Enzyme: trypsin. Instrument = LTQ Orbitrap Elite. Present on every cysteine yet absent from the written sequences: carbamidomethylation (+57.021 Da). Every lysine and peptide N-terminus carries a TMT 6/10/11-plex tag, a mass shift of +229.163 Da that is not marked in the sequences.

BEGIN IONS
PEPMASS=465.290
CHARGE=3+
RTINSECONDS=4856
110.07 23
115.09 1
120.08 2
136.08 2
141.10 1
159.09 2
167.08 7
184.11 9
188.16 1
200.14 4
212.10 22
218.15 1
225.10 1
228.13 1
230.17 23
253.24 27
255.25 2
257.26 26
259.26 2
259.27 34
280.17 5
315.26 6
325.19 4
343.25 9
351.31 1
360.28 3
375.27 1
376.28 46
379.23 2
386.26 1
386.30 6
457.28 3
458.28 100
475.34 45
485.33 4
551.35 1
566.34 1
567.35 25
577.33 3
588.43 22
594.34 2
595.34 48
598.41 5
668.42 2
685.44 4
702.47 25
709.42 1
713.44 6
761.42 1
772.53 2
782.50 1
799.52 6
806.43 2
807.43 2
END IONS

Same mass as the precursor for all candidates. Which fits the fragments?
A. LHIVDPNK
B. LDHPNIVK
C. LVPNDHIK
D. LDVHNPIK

B; LDHPNIVK.

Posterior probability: 99%
Peaks accounted for: 376.28 -> y1+ +K | 475.34 -> y2+ +V | 588.43 -> y3+ +I | 702.47 -> y4+ +N | 799.52 -> y5+ +P | 343.25 -> b1+ +L | 458.28 -> b2+ +D | 595.34 -> b3+ +H | 806.43 -> b5+ +PN | 685.44 -> y4-NH3+ | 782.50 -> y5-NH3+ | 577.33 -> b3-H2O+ | 315.26 -> a1+ | 567.35 -> a3+ | 184.11 -> internal-PN-CO | 200.14 -> internal-NI-CO | 212.10 -> internal-PN | 228.13 -> internal-NI | 325.19 -> internal-PNI | 110.07 -> immonium H | 230.17 -> intact tag